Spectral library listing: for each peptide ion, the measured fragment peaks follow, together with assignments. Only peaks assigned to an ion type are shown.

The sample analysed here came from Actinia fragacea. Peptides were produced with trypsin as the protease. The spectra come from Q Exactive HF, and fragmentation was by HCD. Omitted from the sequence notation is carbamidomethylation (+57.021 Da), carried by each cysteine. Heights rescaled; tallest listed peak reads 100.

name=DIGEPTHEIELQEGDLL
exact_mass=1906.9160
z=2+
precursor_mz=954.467
n|m/z|intensité %|attribution
1|101.072|26|immonium Q
2|110.072|38|immonium H
3|201.124|100|a_2
4|229.118|69|b_2
5|245.187|21|y_2
6|284.088|31|internal EGD-H2O
7|286.140|66|b_3
8|302.099|37|internal EGD
9|371.191|20|internal ELQ
10|387.188|24|a_4
11|415.183|24|b_4
12|430.156|31|internal QEGD
13|879.381|23|b_8
14|992.466|45|b_9
15|1093.509|20|a_10
16|1121.503|44|b_10
17|1122.509|48|b_10+i
18|1234.587|43|b_11
19|1362.643|45|b_12
20|1363.646|50|b_12+i
Confidence: 0.99

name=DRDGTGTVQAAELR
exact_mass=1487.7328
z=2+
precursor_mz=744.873
n|m/z|intensité %|attribution
1|101.071|6|immonium Q
2|102.055|6|immonium E
3|175.119|34|y_1
4|228.135|6|internal VQ
5|255.109|8|b_2-NH3
6|271.177|6|y_2-NH3
7|272.136|6|b_2
8|288.203|48|y_2
9|387.162|14|b_3
10|488.285|5|y_4
11|678.848|7|y_13-NH3(2+)
12|687.359|100|y_13(2+)
13|735.868|20|precursor-H2O(2+)
14|736.363|35|precursor-NH3(2+)
15|930.422|6|b_9
16|944.514|11|y_9
17|1072.502|6|b_11
18|1102.583|17|y_11
19|1173.544|7|a_12
20|1199.595|9|y_12-H2O
21|1201.542|38|b_12
22|1217.607|8|y_12
23|1314.624|8|b_13
Confidence: 0.99

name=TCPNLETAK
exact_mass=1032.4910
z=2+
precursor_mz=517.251
n|m/z|intensité %|attribution
1|102.055|5|immonium E
2|129.102|27|y_1-H2O
3|130.086|11|y_1-NH3
4|133.042|6|immonium C(cam)
5|147.112|16|y_1
6|201.122|5|y_2-NH3
7|212.102|14|internal PN
8|234.089|20|a_2
9|262.084|28|b_2
10|319.196|11|y_3
11|325.185|12|internal PNL
12|386.711|10|y_7(2+)
13|448.238|7|y_4
14|454.227|13|internal PNLE
15|466.726|4|y_8(2+)
16|555.274|5|internal PNLET
17|561.320|9|y_5
18|626.311|6|internal PNLETA
19|675.363|10|y_6
20|754.403|5|y_7-H2O
21|772.415|100|y_7
Confidence: 0.99